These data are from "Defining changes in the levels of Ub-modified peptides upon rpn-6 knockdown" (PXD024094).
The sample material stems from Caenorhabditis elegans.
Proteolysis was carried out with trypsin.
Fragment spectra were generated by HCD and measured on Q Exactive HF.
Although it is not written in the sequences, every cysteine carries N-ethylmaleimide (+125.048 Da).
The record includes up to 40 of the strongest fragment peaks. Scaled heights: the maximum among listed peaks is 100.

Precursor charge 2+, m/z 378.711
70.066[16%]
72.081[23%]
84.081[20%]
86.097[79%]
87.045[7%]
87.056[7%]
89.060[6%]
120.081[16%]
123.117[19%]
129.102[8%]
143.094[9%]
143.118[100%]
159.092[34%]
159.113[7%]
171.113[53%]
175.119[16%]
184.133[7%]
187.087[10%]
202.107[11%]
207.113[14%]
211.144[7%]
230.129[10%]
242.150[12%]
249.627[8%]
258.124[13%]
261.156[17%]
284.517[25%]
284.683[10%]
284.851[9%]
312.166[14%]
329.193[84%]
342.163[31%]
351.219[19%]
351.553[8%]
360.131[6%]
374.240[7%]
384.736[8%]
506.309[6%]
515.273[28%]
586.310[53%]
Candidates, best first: unknown